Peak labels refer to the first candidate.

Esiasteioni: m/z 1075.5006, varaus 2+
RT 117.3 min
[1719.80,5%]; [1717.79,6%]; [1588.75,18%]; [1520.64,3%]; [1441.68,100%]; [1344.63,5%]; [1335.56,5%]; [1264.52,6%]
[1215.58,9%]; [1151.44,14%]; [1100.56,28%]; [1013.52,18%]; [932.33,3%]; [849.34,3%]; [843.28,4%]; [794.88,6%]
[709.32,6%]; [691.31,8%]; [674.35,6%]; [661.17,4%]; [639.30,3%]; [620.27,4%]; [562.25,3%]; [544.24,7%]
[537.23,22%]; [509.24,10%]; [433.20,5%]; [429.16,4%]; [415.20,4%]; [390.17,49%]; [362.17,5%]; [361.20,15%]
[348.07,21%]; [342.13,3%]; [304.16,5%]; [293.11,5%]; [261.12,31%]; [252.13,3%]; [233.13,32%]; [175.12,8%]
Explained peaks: 175.12: y1+ | 304.16: y2+ | 674.35: y5+ | 1013.52: y8+ | 1100.56: y9+ | 1215.58: y10+ | 1344.63: y11+ | 1441.68: y12+ | 1588.75: y13+ | 794.88: y13++ | 433.20: b4+ | 562.25: b5+ | 709.32: b6+ | 1717.79: b15+ | 252.13: b3-H2O+ | 415.20: b4-H2O+ | 544.24: b5-H2O+ | 691.31: b6-H2O+ | 233.13: int PY-CO | 261.12: int PY | 293.11: int YE | 342.13: int PED | 390.17: int PYE | 429.16: int PEDS | 537.23: int PYEF | 639.30: int PEDSPI
Possible sequences: {"TAPYEFPEDSPIEQLEER": 0.99}
Modified residues: none; Calculated mass: 2148.9851 Da; Mass error: +0.7 ppm; Cleavages seen: 11 of 17; Observed mass: 2148.987 Da; Order not fixed by the main ion series: T1-Y4, P11-E13, Q14-L15

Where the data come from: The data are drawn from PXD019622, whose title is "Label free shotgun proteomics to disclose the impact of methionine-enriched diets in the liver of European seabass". Derived from Dicentrarchus labrax. Experimental condition: material: liver; time: 85 days of feeding. The sample was digested using trypsin. Spectra were acquired on Q Exactive.